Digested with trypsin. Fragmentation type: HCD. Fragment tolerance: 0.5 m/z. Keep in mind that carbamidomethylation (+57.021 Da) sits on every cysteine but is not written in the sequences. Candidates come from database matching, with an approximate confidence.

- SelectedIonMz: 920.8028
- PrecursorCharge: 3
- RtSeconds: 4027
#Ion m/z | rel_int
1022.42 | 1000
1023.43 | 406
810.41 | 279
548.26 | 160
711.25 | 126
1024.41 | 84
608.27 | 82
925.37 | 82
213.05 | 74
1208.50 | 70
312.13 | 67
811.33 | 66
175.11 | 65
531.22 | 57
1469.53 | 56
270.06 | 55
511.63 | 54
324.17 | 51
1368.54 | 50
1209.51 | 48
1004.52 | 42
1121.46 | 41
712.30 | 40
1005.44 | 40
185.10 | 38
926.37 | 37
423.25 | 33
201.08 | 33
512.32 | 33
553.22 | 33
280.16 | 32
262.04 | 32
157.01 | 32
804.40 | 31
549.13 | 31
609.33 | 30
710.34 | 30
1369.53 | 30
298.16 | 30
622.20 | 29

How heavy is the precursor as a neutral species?
2759.387 Da, the result of (m/z minus 1.00728) times 3.

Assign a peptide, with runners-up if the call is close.
LSSPPEVGKPVTVTCSVPDVYPFER - 99%

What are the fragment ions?
157.01 is y1-H2O; 175.11 is y1; 201.08 is b2; 270.06 is b3-H2O; 511.63 is y8++; 531.22 is y4-NH3; 548.26 is y4; 549.13 is y4 isotope; 710.34 is b7; 711.25 is y5; 712.30 is y5 isotope; 810.41 is y6; 925.37 is y7; 926.37 is y7 isotope; 1022.42 is y8; 1023.43 is y8 isotope; 1121.46 is y9; 1208.50 is y10; 1209.51 is y10 isotope; 1368.54 is y11; 1369.53 is y11 isotope; 1469.53 is y12

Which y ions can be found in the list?
y1, y4, y5, y6, y7, y8, y9, y10, y11 and y12.

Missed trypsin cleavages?
Count: 0.

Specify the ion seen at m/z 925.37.
m/z 925.37 represents y7, namely the last 7 residues (DVYPFER), charge 1+.